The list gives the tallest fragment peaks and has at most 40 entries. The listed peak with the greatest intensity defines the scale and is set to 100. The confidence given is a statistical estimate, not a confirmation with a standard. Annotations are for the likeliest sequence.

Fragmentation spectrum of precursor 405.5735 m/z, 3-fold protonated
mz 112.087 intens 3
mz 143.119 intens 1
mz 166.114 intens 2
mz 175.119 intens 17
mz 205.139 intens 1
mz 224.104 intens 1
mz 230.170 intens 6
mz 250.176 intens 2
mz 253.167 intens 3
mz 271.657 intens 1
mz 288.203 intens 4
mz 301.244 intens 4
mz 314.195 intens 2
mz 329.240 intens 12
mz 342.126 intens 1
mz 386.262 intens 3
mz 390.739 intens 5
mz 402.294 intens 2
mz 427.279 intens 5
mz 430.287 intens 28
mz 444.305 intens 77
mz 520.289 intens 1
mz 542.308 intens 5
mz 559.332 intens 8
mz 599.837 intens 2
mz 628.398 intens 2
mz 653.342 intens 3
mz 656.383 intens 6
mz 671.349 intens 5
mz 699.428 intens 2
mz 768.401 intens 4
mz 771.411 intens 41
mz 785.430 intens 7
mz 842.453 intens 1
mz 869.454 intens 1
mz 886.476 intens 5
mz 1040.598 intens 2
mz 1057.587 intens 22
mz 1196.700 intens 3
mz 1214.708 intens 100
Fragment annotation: [(112.087, "immonium R-NH3"), (166.114, "y2++"), (175.119, "y1+"), (230.170, "whole tag"), (271.657, "y4-NH3++"), (301.244, "a1+"), (314.195, "y2-NH3+"), (329.240, "b1+"), (402.294, "a2+"), (427.279, "y3-NH3+"), (430.287, "b2+"), (444.305, "y3+"), (542.308, "y4-NH3+"), (559.332, "y4+"), (656.383, "b4+"), (671.349, "y5-NH3+"), (768.401, "y6-NH3+"), (771.411, "b5+"), (785.430, "y6+"), (869.454, "y7-NH3+"), (886.476, "y7+"), (1040.598, "b7+"), (1214.708, "precursor+")]
Hits:
* [TMT6plex]-VTPEDLRR	99%
Mods: a TMT 6/10/11-plex tag on the N-terminus | Calculated monoisotopic mass: 1213.6982 Da | Matched intensity: 86% | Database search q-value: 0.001 | Source protein: Interleukin-1 receptor accessory protein (Il1rap, Q61730) | Protein positions: 321-328

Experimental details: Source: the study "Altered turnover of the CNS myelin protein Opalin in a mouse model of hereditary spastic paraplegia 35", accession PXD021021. The sample was sourced from Mus musculus. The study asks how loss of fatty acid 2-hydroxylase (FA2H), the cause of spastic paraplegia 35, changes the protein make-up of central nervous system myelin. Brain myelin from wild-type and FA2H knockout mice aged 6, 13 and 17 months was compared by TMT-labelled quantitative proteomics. Sample conditions: material: brain myelin; mixed conditions: wild type and FA2H knockout at 6, 13 and 17 months. Protease used: trypsin. Data were collected on LTQ Orbitrap Velos. Charge deconvolution was applied to those fragments whose charge was readable.